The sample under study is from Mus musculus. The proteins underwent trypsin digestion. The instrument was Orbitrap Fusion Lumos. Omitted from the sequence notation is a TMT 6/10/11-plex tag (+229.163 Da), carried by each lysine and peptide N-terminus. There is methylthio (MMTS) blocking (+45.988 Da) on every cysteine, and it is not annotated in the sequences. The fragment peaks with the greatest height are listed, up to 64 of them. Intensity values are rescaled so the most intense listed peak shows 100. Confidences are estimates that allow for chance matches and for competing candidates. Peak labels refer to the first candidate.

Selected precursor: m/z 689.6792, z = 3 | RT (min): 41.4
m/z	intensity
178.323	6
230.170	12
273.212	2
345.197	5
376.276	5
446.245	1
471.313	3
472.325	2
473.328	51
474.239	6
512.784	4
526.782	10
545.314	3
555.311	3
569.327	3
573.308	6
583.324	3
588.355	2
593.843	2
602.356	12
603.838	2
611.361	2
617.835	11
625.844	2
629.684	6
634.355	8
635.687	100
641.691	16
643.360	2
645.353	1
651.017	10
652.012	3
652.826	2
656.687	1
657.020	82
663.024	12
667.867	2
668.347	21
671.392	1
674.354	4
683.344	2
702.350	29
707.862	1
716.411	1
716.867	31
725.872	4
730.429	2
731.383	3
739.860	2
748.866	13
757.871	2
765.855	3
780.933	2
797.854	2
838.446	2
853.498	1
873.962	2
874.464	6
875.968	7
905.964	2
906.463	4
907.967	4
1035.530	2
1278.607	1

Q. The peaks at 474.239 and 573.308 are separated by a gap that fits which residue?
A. Gap of 99.069 observed, consistent with residue mass 99.068 for valine (V).

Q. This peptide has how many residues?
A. 13 residues in total.

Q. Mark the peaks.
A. 230.170: whole tag, 345.197: b1, 376.276: y1, 446.245: a2, 473.328: y2, 474.239: b2, 526.782: b7(2+), 545.314: a3, 573.308: b3, 583.324: b8(2+), 588.355: y3, 617.835: b9-H3PO4(2+), 634.355: y9-H3PO4(2+), 657.020: p-H3PO4(3+), 668.347: p-CH4SO(3+), 671.392: y4-CH4SO, 674.354: a4, 683.344: y9(2+), 702.350: b4, 748.866: b11-H3PO4(2+), 797.854: b11(2+), 1035.530: b7-NH3

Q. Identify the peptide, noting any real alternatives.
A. DEVEPPRIS[Phospho]M[Oxidation]DPK
Certainty: almost certain, 99%
Next best: nothing close